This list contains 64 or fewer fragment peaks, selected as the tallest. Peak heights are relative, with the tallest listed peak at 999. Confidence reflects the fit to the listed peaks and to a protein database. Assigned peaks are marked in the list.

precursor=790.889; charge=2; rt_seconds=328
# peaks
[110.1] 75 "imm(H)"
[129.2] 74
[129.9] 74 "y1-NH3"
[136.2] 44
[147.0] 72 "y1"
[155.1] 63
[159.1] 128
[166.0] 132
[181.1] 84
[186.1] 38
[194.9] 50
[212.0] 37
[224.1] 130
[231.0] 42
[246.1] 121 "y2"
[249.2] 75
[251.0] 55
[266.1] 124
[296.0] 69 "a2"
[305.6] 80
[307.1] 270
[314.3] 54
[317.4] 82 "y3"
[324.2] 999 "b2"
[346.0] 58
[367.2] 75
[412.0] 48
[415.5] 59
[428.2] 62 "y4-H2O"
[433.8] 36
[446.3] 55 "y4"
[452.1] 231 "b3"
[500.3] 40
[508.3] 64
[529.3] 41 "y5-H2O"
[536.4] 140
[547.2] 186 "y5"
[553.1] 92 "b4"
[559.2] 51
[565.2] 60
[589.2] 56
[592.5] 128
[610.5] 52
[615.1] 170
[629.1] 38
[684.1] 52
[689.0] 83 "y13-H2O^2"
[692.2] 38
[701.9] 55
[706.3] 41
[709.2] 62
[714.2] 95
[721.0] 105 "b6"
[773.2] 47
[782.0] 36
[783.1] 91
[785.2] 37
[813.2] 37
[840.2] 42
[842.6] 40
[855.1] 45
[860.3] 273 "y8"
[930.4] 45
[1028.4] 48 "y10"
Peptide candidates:
1. WHQTPAPTDTEAVK: 0.99
Modified residues: none
Elemental formula: C70H105N19O23
Theoretical neutral mass: 1579.7631 Da
Explained intensity: 45%
Bond coverage: 9 of 13
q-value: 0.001
Observed mass: 1579.763 Da

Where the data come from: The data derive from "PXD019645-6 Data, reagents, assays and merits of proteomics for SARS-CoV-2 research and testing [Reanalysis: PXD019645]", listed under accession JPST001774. The enzyme used for digestion was trypsin. Recorded on Orbitrap Fusion Lumos. Fragment tolerance: 0.5 m/z.